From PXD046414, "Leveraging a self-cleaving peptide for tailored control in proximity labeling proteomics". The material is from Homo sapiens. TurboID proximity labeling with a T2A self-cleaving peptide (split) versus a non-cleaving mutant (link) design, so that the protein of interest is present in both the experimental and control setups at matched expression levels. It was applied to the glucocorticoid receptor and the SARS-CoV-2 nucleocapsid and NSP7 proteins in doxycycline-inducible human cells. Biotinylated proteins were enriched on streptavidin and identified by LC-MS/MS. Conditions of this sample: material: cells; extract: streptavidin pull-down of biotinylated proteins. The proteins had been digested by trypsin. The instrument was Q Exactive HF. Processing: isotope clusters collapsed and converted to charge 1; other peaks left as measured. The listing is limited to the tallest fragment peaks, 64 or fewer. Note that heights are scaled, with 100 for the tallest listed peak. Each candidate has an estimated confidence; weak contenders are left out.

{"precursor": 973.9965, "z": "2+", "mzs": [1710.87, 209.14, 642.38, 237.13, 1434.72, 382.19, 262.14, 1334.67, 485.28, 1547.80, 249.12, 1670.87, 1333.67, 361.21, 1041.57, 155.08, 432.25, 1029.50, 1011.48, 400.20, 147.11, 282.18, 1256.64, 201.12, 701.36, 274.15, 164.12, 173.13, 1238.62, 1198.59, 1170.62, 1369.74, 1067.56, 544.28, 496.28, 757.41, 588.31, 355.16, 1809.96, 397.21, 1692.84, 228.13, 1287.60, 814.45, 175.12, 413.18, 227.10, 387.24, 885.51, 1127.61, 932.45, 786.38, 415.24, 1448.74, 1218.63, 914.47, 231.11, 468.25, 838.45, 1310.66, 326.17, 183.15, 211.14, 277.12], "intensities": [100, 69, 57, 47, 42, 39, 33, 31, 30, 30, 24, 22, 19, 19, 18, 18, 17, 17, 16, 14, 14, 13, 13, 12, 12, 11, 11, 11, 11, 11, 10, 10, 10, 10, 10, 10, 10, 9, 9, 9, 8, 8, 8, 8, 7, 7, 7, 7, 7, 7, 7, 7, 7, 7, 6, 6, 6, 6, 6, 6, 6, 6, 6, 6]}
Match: HVYLTYENLLSEPVGGR
ID confidence: 90%
Next best: none close
Modified residues: none | Calculated monoisotopic mass: 1945.9898 Da | Mass error: -5.8 ppm | Bonds covered: 11 of 16 | Protein's organism: Homo sapiens | Residues whose order the peaks leave open: T5-Y6, N8-L9, P13-G16
Peak assignments: 175.12 -> y1, 485.28 -> y5, 701.36 -> y7, 814.45 -> y8, 1041.57 -> y10, 1170.62 -> y11, 1434.72 -> y13, 1547.80 -> y14, 1710.87 -> y15, 1809.96 -> y16, 237.13 -> b2, 400.20 -> b3, 1333.67 -> b11, 468.25 -> y5-NH3, 1692.84 -> y15-H2O, 382.19 -> b3-H2O, 209.14 -> a2, 173.13 -> LS-CO internal, 201.12 -> LS internal, 227.10 -> EP internal, 228.13 -> NL internal, 326.17 -> EPV internal, 1334.67 -> b11 iso1
Further peaks fit a co-eluting peptide: EFPGFLENQKDPLAVDK, charge 2, m/z 974.00; its peaks: 147.11 -> y1, 262.14 -> y2, 277.12 -> b2, 361.21 -> y3, 432.25 -> y4, 642.38 -> y6, 757.41 -> y7, 1256.64 -> y11, 1369.74 -> y12, 1670.87 -> y15